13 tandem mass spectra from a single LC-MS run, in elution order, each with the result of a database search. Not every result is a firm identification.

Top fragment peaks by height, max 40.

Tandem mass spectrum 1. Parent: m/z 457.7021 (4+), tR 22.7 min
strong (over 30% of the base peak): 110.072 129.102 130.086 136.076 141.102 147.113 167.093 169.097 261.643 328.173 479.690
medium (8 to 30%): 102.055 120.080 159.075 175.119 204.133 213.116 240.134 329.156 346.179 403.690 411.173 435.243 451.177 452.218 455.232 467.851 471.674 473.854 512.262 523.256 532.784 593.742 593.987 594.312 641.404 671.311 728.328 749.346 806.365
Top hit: not identified

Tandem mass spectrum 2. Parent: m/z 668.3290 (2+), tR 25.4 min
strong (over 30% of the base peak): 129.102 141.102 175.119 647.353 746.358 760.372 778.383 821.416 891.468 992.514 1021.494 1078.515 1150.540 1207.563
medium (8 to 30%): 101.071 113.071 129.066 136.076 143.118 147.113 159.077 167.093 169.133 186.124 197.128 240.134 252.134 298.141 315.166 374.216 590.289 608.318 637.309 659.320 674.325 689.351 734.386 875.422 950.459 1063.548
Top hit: KE(+57.02)AESSPFVER [speculative, 30%]; else (+57.02)-KEAESSPFVER [speculative, 25%]; else K(+57.02)EAESSPFVER [speculative, 20%]
Identified fragments for the leading candidate: 175.12: y1; 298.14: b2-NH3; 315.17: b2; 647.35: y5; 659.32: precursor-H2O++; 734.39: y6; 821.42: y7; 950.46: y8; 1021.49: y9; 1207.56: y10

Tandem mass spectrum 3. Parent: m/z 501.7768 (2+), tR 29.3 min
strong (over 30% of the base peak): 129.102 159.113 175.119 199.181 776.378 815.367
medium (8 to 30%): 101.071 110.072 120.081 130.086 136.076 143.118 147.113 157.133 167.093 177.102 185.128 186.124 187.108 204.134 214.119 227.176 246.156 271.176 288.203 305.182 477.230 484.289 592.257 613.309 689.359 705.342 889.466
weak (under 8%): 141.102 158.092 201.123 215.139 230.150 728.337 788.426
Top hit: IIALDGD(+57.02)TK [tentative, 40%]; else IIALDGDTK(+57.02) [speculative, 20%]
Identified fragments for the leading candidate: 129.10: y1-H2O; 130.09: y1-NH3; 147.11: y1; 199.18: a2; 227.18: b2; 230.15: y2-H2O; 477.23: y4; 592.26: y5; 705.34: y6; 776.38: y7; 889.47: y8

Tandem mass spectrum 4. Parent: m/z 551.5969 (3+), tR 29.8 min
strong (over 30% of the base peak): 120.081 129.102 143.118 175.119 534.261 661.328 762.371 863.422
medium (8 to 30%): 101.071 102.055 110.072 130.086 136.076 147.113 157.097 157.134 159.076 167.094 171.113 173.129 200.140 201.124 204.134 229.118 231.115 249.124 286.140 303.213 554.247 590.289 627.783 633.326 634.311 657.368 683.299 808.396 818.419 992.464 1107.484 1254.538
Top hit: LGVEFDETTADD(+57.02)RK [tentative, 40%]; else LGVEFDETTAD(+57.02)DRK [speculative, 35%]
Identified fragments for the leading candidate: 102.06: E immonium; 120.08: F immonium; 129.10: y1-H2O; 130.09: y1-NH3; 143.12: a2; 147.11: y1; 157.10: internal-GV; 171.11: b2; 201.12: internal-VE-CO; 229.12: internal-VE; 286.14: internal-GVE; 303.21: y2; 554.25: y9++; 590.29: y4; 627.78: y10++; 633.33: a6; 661.33: b6; 683.30: y11-H2O++; 762.37: y6; 863.42: y7; 992.46: b9; 1107.48: y9

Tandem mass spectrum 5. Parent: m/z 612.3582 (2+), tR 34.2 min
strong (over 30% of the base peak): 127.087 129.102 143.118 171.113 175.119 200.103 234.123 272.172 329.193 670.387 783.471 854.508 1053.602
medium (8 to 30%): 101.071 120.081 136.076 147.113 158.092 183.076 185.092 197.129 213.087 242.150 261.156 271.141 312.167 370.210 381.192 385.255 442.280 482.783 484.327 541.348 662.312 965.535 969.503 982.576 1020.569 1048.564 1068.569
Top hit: AVAQALE(+57.02)VIPR [tentative, 50%]
Identified fragments: 101.07: Q immonium; 143.12: a2; 158.09: y1-NH3; 171.11: b2; 175.12: y1; 200.10: internal-AQ; 242.15: b3; 271.14: internal-AQA; 272.17: y2; 370.21: b4; 385.26: y3; 482.78: y8-H2O++; 484.33: y4; 670.39: y5; 783.47: y6; 854.51: y7; 965.54: y8-NH3; 982.58: y8; 1053.60: y9

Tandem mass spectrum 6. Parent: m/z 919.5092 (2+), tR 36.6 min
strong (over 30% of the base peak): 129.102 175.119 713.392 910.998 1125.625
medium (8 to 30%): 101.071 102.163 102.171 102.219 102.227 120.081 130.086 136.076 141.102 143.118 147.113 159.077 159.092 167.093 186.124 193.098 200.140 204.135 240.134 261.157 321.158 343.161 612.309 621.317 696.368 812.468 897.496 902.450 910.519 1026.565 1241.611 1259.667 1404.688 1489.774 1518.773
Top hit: RTGAIVDVPVGEE(+57.02)LLGR [speculative, 20%]; else RTGAIVDVPVGE(+57.02)ELLGR [speculative, 20%]
Identified fragments for the leading candidate: 159.08: internal-TG; 175.12: y1; 612.31: y11-NH3++; 696.37: b7-NH3; 713.39: b7; 812.47: b8; 910.52: precursor-H2O++; 911.00: precursor-NH3++; 1026.57: y9; 1125.63: y10

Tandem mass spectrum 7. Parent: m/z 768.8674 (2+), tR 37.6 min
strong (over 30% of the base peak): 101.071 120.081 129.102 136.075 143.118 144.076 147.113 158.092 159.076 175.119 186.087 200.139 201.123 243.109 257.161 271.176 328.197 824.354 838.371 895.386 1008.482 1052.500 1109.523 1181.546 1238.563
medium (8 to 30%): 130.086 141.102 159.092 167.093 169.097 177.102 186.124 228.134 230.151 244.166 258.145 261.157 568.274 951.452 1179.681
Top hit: (+57.02)-AGGIETIANEFSDR [tentative, 40%]; else AGGIETIANEFSD(+57.02)R [speculative, 10%]; else AGGIETIANE(+57.02)FSDR [speculative, 10%]
Identified fragments for the leading candidate: 101.07: a1; 120.08: F immonium; 158.09: a2; 175.12: y1; 186.09: b2; 228.13: internal-GGI; 243.11: b3; 568.27: b6-H2O; 838.37: y7; 951.45: y8; 1052.50: y9; 1181.55: y10

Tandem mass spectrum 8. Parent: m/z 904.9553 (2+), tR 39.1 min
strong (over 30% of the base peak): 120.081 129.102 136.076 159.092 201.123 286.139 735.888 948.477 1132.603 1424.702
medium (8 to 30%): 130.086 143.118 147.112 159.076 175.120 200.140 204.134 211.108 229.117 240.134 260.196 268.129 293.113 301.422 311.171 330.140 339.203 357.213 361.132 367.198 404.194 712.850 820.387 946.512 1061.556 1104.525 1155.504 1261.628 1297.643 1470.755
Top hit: EVGVYEALKD(+57.02)DSWLK [speculative, 35%]; else EVGVYEALKDD(+57.02)SWLK [speculative, 35%]
Identified fragments for the leading candidate: 129.10: y1-H2O; 130.09: y1-NH3; 136.08: Y immonium; 147.11: y1; 159.09: W immonium; 201.12: a2; 211.11: b2-H2O; 229.12: b2; 260.20: y2; 268.13: b3-H2O; 286.14: b3; 293.11: internal-YE; 367.20: b4-H2O; 712.85: y11++; 820.39: y6; 948.48: y7; 1061.56: y8; 1132.60: y9; 1261.63: y10; 1424.70: y11

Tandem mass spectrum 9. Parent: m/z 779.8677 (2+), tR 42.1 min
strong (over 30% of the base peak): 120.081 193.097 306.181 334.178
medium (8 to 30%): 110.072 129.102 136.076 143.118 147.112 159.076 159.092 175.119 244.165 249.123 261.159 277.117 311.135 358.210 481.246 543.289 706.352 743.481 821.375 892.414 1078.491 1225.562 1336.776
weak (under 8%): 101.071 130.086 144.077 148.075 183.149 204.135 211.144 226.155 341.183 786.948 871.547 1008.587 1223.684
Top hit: (+57.02)-YLFWADYGQNPK [fair, 70%]
Identified fragments: 101.07: Q immonium; 120.08: F immonium; 129.10: y1-H2O; 130.09: y1-NH3; 136.08: Y immonium; 147.11: y1; 159.09: W immonium; 193.10: a1; 226.16: y2-H2O; 244.17: y2; 261.16: internal-LF; 306.18: a2; 334.18: b2; 341.18: y3-NH3; 358.21: y3; 481.25: b3; 543.29: y5; 706.35: y6; 821.38: y7; 892.41: y8; 1078.49: y9; 1225.56: y10

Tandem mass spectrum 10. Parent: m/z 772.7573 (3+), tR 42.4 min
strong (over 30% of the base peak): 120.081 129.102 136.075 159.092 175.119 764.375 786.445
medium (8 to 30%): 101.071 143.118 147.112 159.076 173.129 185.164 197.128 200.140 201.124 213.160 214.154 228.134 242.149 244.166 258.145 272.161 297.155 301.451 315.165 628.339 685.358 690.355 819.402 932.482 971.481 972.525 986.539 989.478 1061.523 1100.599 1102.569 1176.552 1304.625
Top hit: NRLFQENSILNSLPLNSLSR with an M+1 precursor [fair, 80%]
Identified fragments: 101.07: Q immonium; 120.08: F immonium; 175.12: y1; 297.16: internal-NSI-H2O; 315.17: internal-NSI; 786.45: y7; 989.48: b8; 1100.60: y10; 1102.57: b9

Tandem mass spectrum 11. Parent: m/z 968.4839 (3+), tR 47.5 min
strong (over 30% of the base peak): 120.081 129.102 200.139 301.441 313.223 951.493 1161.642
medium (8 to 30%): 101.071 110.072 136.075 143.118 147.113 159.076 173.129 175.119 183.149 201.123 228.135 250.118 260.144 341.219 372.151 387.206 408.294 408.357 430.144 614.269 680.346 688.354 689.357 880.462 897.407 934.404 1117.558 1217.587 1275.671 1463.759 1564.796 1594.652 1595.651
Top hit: HYRM(+15.99)YQKGQETSTNPIASIFAWTR with an M+2 precursor [good, 85%]
Backbone bonds with an ion: 8 of 23 | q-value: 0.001
Identified fragments: 101.07: Q immonium; 110.07: H immonium; 120.08: F immonium; 136.08: Y immonium; 175.12: y1; 680.35: y5; 880.46: y7; 951.49: y8; 1161.64: y10; 1275.67: y11; 1463.76: y13; 1564.80: y14

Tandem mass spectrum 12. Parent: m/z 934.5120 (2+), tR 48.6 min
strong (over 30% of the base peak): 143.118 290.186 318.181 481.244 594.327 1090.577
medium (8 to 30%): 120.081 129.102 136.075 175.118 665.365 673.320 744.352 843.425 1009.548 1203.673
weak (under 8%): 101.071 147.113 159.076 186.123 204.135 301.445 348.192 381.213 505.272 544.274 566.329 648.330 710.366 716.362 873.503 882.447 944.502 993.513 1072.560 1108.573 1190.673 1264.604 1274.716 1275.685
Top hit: (+57.02)-LFYLALPPSVYEAVTK [fair, 70%]
Identified fragments: 120.08: F immonium; 129.10: y1-H2O; 136.08: Y immonium; 143.12: a1; 147.11: y1; 290.19: a2; 318.18: b2; 348.19: internal-YLA; 381.21: internal-PPSV; 481.24: b3; 544.27: internal-PPSVY; 566.33: a4; 594.33: b4; 665.37: b5; 673.32: internal-PPSVYE; 710.37: y6; 1072.56: y10-H2O; 1090.58: y10

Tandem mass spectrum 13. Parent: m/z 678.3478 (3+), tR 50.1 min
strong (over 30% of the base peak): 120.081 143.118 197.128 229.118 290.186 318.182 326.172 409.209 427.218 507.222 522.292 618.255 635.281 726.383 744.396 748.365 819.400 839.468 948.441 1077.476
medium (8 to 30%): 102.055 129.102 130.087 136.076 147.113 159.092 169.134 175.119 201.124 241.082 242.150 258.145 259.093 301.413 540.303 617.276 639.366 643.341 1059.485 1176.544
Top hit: (+57.02)-IFPVETLVEEAIQC(+57.02)AEK [fair, 65%]
Identified fragments: 102.06: E immonium; 120.08: F immonium; 129.10: y1-H2O; 130.09: y1-NH3; 143.12: a1; 147.11: y1; 169.13: internal-PV-CO; 197.13: internal-PV; 201.12: internal-VE-CO; 229.12: internal-VE; 241.08: internal-EE-H2O; 242.15: internal-IQ; 258.15: y2-H2O; 259.09: internal-EE; 290.19: a2; 318.18: b2; 326.17: internal-PVE; 427.22: internal-PVET; 507.22: y4; 540.30: internal-PVETL; 617.28: y5-H2O; 618.26: y5-NH3; 635.28: y5; 639.37: internal-PVETLV; 643.34: b5; 726.38: b6-H2O; 744.40: b6; 748.37: y6; 819.40: y7; 839.47: b7-H2O; 948.44: y8; 1059.49: y9-H2O; 1077.48: y9; 1176.54: y10

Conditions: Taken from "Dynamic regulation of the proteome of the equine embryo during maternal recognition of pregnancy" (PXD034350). Biological source: Equus caballus. Embryo samples concentrated on 10K Amicon filters, short SDS-PAGE, in-gel reduction, alkylation, LysC and trypsin digestion; nano-LC on a 50 cm C18 EasySpray column coupled to a Q Exactive HF-X, data-dependent acquisition, MaxQuant analysis. Experimental condition: material: embryo (conceptus). The proteins were cleaved with trypsin. Which fragmentation method? HCD.